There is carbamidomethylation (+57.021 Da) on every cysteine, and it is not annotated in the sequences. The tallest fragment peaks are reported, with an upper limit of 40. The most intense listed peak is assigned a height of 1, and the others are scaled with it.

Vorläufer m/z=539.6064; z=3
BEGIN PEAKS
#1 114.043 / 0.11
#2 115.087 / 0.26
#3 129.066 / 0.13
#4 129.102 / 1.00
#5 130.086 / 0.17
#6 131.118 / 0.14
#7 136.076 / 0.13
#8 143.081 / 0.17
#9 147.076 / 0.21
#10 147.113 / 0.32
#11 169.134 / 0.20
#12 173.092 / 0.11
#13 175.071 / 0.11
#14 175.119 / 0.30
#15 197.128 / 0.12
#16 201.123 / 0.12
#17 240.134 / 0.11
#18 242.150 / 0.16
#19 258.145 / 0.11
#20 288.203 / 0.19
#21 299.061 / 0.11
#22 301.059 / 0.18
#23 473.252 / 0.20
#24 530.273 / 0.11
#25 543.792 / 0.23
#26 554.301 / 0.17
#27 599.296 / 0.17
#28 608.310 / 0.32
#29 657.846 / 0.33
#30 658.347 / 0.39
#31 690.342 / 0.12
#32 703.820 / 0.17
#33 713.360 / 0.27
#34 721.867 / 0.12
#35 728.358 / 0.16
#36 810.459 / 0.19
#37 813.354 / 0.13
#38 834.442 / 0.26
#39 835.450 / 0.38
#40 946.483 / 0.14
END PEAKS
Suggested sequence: SSQVEFEGAKHEIR (prob. 99%)
Modifications: none
Bond coverage: 8 of 13
Marked peaks: 658.347 y11++ isotope; 657.846 y11++; 608.310 y10++; 175.119 y1+; 713.360 y12-NH3++; 543.792 y9++; 147.076 a2+; 810.459 y7+; 288.203 y2+; 599.296 y10-H2O++; 554.301 y4+; 721.867 y12++; 175.071 b2+

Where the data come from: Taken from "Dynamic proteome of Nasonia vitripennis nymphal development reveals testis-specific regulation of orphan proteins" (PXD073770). The sample originates from Nasonia vitripennis. Digestion enzyme: trypsin. Acquisition was done on Q Exactive HF.